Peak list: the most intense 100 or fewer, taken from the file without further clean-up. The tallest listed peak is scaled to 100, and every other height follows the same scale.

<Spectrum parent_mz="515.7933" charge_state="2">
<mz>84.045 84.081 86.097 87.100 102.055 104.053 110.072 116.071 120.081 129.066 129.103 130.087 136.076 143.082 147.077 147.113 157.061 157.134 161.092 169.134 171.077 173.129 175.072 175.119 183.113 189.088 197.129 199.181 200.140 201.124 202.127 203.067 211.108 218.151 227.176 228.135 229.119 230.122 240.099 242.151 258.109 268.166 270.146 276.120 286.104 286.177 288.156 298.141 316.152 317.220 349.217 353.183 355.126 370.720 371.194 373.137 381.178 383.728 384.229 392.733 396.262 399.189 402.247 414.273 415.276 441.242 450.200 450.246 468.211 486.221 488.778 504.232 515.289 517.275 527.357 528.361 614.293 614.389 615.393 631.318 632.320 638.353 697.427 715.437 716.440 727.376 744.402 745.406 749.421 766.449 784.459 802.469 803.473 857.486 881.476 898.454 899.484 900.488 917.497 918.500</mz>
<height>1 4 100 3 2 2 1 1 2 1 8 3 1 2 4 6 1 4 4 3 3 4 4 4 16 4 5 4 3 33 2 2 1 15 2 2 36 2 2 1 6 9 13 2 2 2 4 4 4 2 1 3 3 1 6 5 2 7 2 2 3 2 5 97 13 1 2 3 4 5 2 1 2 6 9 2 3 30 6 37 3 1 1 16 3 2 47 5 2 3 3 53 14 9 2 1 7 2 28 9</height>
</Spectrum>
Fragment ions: none made
Candidate sequences: not identified
Observed mass: 1029.572 Da

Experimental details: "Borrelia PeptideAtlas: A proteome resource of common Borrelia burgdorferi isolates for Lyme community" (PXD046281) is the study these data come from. The biological material was derived from Borreliella burgdorferi. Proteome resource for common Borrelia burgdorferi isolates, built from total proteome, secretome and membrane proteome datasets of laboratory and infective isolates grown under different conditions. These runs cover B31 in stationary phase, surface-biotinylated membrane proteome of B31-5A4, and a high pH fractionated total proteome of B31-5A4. The sample: run type: fraction series; strain: B31-5A4; extract: total proteome, high pH reversed-phase fractionation; fraction: fraction 13.